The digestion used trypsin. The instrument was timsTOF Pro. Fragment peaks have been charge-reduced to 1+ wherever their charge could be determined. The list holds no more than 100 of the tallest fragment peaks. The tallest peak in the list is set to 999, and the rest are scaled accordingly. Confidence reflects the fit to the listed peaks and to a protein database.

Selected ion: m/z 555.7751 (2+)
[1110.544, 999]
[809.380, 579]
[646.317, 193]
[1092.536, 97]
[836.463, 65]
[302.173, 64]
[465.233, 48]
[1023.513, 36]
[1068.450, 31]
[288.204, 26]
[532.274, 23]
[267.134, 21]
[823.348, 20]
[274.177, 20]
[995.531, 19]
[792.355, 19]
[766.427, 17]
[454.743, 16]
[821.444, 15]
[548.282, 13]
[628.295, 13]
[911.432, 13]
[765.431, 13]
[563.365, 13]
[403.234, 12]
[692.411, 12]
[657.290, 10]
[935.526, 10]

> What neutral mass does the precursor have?
Mass (neutral) 1109.536 Da, computed as (m/z − 1.00728) × 2.

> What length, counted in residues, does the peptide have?
A total of 8 residues.

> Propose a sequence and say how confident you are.
SK(+86.04)YNEDIR
How sure: fairly confident, 90%

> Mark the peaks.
{"274.18": "a_2", "288.20": "y_2", "302.17": "b_2", "403.23": "y_3", "465.23": "b_3", "532.27": "y_4", "646.32": "y_5", "792.36": "y_6-17", "809.38": "y_6", "823.35": "b_6", "1023.51": "y_7", "1110.54": "precursor"}

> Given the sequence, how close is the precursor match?
The calculated m/z comes out at 555.7749, for an error of +0.3 ppm.

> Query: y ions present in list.
y2, y3, y4, y5, y6 and y7.